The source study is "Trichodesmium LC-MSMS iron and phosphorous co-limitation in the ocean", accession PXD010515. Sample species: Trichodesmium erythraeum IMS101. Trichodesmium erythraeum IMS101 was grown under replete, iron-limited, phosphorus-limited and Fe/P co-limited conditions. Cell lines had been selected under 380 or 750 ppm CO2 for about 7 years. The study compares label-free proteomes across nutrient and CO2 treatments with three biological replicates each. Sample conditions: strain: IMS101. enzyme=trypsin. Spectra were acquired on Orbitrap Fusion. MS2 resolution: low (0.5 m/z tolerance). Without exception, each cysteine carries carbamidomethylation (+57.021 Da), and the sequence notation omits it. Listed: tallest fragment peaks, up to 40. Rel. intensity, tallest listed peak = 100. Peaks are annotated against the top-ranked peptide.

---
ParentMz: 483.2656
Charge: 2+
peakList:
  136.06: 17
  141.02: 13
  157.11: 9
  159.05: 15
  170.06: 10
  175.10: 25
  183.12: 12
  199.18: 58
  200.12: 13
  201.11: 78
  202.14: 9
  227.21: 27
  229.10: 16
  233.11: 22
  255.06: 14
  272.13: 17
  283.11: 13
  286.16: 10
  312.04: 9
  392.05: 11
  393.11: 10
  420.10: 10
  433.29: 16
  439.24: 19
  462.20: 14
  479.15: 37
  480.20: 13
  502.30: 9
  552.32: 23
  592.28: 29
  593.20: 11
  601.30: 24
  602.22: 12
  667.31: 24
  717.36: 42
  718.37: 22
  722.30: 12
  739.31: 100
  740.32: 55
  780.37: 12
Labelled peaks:
y1 +R 175.10
y3 +GC 392.05
y4 +S 479.15
y5 +L 592.28
y6 +F 739.31
b2 +LI 227.21
y1-H2O 157.11
y4-NH3 462.20
y6-NH3 722.30
a2 199.18
y4 M+1 480.20
y5 M+1 593.20
y6 M+1 740.32
Hits:
- LIFLSGCR | 99%
Intensity explained: 45%
Backbone bonds with an ion: 5 of 7
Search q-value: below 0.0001
Species: Trichodesmium erythraeum
Order taken from the database: G6-C7